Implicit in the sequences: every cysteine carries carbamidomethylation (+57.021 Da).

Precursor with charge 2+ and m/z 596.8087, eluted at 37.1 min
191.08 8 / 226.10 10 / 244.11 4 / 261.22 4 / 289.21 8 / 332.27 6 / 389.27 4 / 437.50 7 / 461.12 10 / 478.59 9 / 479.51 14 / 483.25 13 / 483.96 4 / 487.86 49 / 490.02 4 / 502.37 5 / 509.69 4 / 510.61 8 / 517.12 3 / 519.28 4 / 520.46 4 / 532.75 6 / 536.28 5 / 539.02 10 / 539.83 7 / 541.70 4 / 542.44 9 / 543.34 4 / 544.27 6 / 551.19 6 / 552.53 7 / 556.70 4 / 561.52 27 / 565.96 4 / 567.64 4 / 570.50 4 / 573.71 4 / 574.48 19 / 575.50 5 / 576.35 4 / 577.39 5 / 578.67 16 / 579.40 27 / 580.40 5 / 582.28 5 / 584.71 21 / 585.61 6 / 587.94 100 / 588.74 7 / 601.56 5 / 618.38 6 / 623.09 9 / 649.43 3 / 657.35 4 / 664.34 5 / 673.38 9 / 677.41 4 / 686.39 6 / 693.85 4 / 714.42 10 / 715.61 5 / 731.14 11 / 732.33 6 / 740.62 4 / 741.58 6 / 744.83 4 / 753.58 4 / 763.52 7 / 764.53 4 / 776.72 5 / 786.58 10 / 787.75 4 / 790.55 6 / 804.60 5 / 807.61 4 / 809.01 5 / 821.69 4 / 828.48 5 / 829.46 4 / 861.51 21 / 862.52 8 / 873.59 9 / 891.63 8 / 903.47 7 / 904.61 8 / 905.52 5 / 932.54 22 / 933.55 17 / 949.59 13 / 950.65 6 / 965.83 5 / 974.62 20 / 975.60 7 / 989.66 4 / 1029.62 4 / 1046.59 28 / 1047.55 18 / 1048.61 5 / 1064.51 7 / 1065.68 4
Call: no peptide assigned
Neutral mass: 1191.603 Da

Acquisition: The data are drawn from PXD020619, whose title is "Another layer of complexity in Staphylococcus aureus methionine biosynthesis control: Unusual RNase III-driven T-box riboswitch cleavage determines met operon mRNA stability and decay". The biological material was derived from Staphylococcus aureus subsp. aureus str. Newman. Experimental condition: strain: Newman; material: cells; medium: chemically defined medium without methionine; treatment: methionine addition after methionine deprivation; dose: 10 mM methionine; time: 240 min after methionine addition; method: Orbitrap Elite, label-free. enzyme=trypsin. Fragmentation type: CID. MS2 resolution: low (0.5 m/z tolerance).